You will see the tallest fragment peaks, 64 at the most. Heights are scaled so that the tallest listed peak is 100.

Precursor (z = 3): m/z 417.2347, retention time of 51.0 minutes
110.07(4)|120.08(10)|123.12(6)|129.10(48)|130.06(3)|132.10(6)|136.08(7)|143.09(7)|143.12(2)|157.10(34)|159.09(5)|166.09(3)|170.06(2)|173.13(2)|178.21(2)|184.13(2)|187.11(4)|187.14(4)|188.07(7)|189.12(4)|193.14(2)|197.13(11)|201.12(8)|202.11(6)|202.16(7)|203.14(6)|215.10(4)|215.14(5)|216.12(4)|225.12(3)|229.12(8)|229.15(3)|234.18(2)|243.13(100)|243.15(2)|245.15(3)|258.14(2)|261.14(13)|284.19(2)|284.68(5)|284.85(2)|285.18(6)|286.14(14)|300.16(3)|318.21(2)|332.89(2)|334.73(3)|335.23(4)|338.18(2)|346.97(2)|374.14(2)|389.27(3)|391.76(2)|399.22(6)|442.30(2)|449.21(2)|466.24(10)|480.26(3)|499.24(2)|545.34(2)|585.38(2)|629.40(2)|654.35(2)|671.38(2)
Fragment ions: 136.08 [imm Y]; 202.16 [a2+]; 338.18 [y2+]; 442.30 [b4+]; 449.21 [y3-NH3+]; 466.24 [y3+]; 654.35 [b6-NH3+]; 671.38 [b6+]
Peptide call: KTLVDNIQRY
Est. probability: 0.90
Other contenders: none found
Mass error: -0.3 ppm; Bonds covered: 4 of 9; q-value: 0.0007; Protein match: Phosphatidylinositol 3,4,5-trisphosphate-dependent Rac exchanger 1 protein (PREX1, Q8TCU6); Residues: 1290-1299; Organism: Homo sapiens; Order not shown by the fragments: K1-V4, D5-N6, R9-Y10

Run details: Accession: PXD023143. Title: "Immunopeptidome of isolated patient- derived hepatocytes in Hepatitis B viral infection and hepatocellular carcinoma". Organism of origin: Homo sapiens. Sample conditions: extract: HLA-I bound peptides (immunoprecipitation). Digestion enzyme: none used. Mass spectrometer: Orbitrap Fusion Lumos. Fragmentation method: HCD.